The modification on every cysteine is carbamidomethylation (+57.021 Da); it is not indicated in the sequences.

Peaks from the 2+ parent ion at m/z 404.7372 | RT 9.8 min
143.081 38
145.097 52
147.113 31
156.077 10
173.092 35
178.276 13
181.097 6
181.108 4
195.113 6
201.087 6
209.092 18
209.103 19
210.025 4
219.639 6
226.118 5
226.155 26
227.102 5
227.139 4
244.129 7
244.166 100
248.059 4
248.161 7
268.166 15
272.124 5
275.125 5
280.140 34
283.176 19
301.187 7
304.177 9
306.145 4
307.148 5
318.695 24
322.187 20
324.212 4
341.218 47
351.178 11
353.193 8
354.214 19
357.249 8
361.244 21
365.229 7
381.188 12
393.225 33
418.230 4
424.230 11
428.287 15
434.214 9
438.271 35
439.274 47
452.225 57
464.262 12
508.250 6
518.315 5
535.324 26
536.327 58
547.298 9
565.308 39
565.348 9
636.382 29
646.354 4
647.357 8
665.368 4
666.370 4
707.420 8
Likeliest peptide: TAAHAIPK
Certainty: very strong
Alternatives: none
Modifications: none
Precursor error: -0.5 ppm
Matched intensity: 58%
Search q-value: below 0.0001
Neutral mass: 807.460 Da
Order taken from the database: none
Peak annotations: a2 (145.097) | y1 (147.113) | b2 (173.092) | AH-CO internal (181.108) | AH internal (209.103) | b3-H2O (226.118) | y2-H2O (226.155) | y2-NH3 (227.139) | b3 (244.129) | y2 (244.166) | AAH internal (280.140) | y5^2 (283.176) | y6^2 (318.695) | HAI internal (322.187) | AAHA internal (351.178) | a4 (353.193) | y7^2 (354.214) | y3 (357.249) | b4 (381.188) | AHAI internal (393.225) | a5 (424.230) | y4 (428.287) | b5-H2O (434.214) | b5 (452.225) | b6-H2O (547.298) | b6 (565.308) | y5 (565.348) | y6 (636.382) | y7 (707.420)
Another precursor seems to contribute: AAEPPPPK (2+), giving b2 (143.081) | b3 (272.124) | y3 (341.218) | y4 (438.271) | y5 (535.324)

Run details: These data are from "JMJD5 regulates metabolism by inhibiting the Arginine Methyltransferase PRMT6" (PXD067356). Species in the dataset: Homo sapiens and Mus musculus. Recorded for this sample: genotype: JMJD5 wild type. The digesting enzyme was trypsin. The spectra come from Orbitrap Fusion Lumos, and fragmentation was by HCD.